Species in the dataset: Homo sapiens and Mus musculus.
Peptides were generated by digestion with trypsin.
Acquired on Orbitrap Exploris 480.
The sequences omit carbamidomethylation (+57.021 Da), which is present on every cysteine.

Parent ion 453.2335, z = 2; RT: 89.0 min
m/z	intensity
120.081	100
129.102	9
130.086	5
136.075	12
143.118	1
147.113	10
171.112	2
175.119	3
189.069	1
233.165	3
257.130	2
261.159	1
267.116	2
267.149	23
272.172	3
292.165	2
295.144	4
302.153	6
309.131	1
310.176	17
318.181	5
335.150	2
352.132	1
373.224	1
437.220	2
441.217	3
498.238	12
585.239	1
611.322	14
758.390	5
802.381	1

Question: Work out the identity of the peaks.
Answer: 147.113 -> y1 +K, 310.176 -> y2 +Y, 441.217 -> y3 +M, 498.238 -> y4 +G, 611.322 -> y5 +L, 758.390 -> y6 +F, 295.144 -> b2 +FF, 129.102 -> y1-H2O, 130.086 -> y1-NH3, 292.165 -> y2-H2O, 267.149 -> a2, 143.118 -> internal LG-CO, 171.112 -> internal LG, 189.069 -> internal GM, 233.165 -> internal FL-CO, 261.159 -> internal FL, 302.153 -> internal LGM, 318.181 -> internal FLG, 352.132 -> internal GMY, 120.081 -> immonium F, 136.075 -> immonium Y

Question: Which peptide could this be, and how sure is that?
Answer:
1. FFLGMYK: 0.99

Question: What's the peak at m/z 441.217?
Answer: The peak at m/z 441.217 is the ion y3, which here means the last 3 residues (MYK), charge 1+.

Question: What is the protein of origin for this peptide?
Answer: Intraflagellar transport protein 56 (IFT56, A0AVF1, Homo sapiens), residues 102 to 108; it is shared, with other genes numbering 1.

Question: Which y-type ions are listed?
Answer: y1, y2, y3, y4, y5 and y6.